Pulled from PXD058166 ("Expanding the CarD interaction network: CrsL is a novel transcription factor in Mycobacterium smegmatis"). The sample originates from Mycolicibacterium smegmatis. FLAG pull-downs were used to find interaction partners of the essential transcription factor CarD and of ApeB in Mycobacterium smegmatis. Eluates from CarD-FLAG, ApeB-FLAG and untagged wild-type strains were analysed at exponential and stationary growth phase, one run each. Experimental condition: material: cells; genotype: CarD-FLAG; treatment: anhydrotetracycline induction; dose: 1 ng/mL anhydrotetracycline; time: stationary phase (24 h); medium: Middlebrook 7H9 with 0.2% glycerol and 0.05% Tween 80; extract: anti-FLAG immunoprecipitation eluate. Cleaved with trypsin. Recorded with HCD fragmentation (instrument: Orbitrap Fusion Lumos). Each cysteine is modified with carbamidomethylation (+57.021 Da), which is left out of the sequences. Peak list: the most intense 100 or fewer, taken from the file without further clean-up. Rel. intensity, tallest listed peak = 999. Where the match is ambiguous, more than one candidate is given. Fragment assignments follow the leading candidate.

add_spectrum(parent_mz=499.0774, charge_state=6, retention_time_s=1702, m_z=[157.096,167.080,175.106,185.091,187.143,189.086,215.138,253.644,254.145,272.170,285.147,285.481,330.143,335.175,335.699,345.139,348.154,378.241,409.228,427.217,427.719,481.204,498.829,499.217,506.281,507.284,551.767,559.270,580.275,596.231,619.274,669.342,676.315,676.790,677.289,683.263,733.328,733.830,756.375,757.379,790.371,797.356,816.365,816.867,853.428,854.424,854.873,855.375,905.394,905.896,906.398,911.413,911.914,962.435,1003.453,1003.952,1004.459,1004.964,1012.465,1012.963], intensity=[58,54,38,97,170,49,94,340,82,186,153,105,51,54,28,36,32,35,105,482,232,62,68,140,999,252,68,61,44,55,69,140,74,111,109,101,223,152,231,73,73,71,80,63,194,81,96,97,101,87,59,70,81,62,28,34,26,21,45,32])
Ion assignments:
y2: 272.170
y3: 409.228
y4: 506.281
y4++: 253.644
y5: 669.342
y5++: 335.175
y6: 756.375
y7: 853.428
y7++: 427.217
y7+++: 285.147
b2: 215.138
b5: 559.270
b19++: 1012.465
b19-H2O++: 1003.453
a2: 187.143
int PS-CO: 157.096
int PS-H2O: 167.080
int PS: 185.091
int PSY-H2O: 330.143
int TDQ: 345.139
int PSY: 348.154
y4++ isotope: 254.145
y7+++ isotope: 285.481
y7++ isotope: 427.719
y4 isotope: 507.284
y6 isotope: 757.379
y7 isotope: 854.424
b19-H2O++ isotope: 1003.952
b19-H2O++ 2nd isotope: 1004.459
b19-H2O++ 3rd isotope: 1004.964
b19++ isotope: 1012.963
Proposed peptide: LTTDQLDGFRQEHSHSGGGLPSYPHPR - high, 90%
Mods: none
Elemental formula: C129H193N41O42
Calculated mass: 2988.4227 Da
Error: -0.6 ppm
Bonds covered: 9 of 26
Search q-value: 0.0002
Observed mass: 2988.421 Da